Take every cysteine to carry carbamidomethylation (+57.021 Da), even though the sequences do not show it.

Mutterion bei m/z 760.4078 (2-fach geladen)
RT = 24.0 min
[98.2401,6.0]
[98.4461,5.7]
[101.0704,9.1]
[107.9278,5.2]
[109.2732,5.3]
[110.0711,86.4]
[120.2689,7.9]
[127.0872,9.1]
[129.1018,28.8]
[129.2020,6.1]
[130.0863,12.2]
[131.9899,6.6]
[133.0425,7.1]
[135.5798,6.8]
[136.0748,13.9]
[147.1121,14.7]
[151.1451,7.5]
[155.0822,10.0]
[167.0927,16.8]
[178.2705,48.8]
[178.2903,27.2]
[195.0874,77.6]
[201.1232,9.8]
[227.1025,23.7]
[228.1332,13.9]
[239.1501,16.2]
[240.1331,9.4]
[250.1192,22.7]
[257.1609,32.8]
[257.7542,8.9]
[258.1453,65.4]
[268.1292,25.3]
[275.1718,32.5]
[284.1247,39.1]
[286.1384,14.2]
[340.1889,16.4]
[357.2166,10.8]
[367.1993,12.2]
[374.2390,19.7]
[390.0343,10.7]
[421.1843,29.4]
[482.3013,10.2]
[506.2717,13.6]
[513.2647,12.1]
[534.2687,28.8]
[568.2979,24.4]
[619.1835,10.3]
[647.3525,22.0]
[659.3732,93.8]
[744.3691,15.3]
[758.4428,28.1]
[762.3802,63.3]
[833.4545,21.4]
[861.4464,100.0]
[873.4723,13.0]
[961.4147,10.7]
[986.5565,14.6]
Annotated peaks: 147.1121 -> y_1 | 275.1718 -> y_2 | 374.2390 -> y_3 | 659.3732 -> y_6 | 758.4428 -> y_7 | 873.4723 -> y_8 | 986.5565 -> y_9 | 195.0874 -> b_2 | 421.1843 -> b_4 | 534.2687 -> b_5 | 647.3525 -> b_6 | 762.3802 -> b_7 | 861.4464 -> b_8 | 129.1018 -> y_1-H2O | 130.0863 -> y_1-NH3 | 257.1609 -> y_2-H2O | 258.1453 -> y_2-NH3 | 357.2166 -> y_3-NH3 | 744.3691 -> b_7-H2O | 167.0927 -> a_2 | 506.2717 -> a_5 | 833.4545 -> a_8 | 127.0872 -> int(GP-CO) | 155.0822 -> int(GP) | 201.1232 -> int(TV) | 227.1025 -> int(PE) | 228.1332 -> int(VQ) | 268.1292 -> int(PST-H2O) | 284.1247 -> int(GPE) | 286.1384 -> int(PST) | 340.1889 -> int(PEI) | 513.2647 -> int(PSTVQ) | 568.2979 -> int(PEILD) | 101.0704 -> imm Q | 110.0711 -> imm H
Proposed sequence: HGPEILDVPSTVQK
Probability correct: 99%
Other candidates: none in contention
Molecular formula: C67H110N18O22
Calculated mass: 1518.8042 Da
Error: -2.1 ppm
Protein: Fibronectin (FN1, P02751)
Residues: 2097-2110
Organism: Homo sapiens
Residues whose order the peaks leave open: H1-G2, P3-E4, P9-T11

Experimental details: This sample is of Homo sapiens origin. The study asks how leader and follower cell subpopulations, isolated from a collectively invading cancer cell population by image-guided selection (SaGA), communicate during cooperative invasion. Conditioned media from the two subpopulations were compared by label-free proteomics to define differences in their secreted proteins. Experimental condition: material: conditioned medium; strain: leader subpopulation. Proteolytic enzyme: trypsin. Fragmentation by HCD; spectra measured on Thermo Orbitrap Fusion Lumos Tribrid.